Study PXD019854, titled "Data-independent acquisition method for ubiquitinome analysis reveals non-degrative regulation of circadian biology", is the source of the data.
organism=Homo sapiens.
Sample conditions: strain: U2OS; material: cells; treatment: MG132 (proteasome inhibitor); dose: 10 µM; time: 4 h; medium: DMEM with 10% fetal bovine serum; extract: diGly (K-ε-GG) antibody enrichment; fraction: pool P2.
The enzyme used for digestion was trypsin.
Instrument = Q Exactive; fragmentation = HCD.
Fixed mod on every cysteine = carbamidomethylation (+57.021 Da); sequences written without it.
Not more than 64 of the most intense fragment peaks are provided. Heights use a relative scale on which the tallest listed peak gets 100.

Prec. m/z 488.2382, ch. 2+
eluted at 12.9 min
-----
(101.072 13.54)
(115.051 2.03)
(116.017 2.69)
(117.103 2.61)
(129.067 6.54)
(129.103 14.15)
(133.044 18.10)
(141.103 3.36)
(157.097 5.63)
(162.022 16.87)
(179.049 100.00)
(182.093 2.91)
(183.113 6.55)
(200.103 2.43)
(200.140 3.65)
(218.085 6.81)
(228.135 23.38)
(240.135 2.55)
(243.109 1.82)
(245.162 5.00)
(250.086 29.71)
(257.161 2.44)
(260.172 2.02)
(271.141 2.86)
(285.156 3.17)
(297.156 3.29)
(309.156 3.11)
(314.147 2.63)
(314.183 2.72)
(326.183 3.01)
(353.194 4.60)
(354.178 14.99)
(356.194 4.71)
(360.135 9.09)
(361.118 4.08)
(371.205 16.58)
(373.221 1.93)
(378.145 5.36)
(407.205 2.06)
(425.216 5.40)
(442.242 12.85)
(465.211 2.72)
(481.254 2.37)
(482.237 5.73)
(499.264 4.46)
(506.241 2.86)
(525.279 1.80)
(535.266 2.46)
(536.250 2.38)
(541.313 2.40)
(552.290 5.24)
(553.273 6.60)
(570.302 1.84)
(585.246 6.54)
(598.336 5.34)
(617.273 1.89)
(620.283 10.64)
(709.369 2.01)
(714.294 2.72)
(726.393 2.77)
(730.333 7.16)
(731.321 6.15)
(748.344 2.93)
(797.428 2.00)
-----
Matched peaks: y1 +C (179.05), y2 +A (250.09), y3 +Q (378.15), y4 +K[+114.0429] (620.28), y5 +Q (748.34), b2 +AG (129.07), b3 +V (228.14), b4 +Q (356.19), b5 +K[+114.0429] (598.34), b6 +Q (726.39), b7 +A (797.43), y3-H2O (360.14), y3-NH3 (361.12), y5-NH3 (731.32), b6-NH3 (709.37), a2 (101.07), a3 (200.14), GV-CO internal (129.10), GV internal (157.10), QA internal (200.10), GVQ internal (285.16), QK[+114.0429] internal (371.21), K[+114.0429]QA internal (442.24), QK[+114.0429]Q internal (499.26), QK[+114.0429]QA internal (570.30), imm. C(cam) (133.04)
Likeliest peptide: AGVQK[+114.0429]QAC
Reliability: very strong
PTMs: a diglycine remnant of ubiquitin on K5
Backbone bonds with an ion: 6 of 7
Source protein: Armadillo repeat-containing protein 6 (ARMC6, Q6NXE6)
Position in protein: 428-435
Specificity: one end was not made by the enzyme
Order not fixed by the main ion series: A1-G2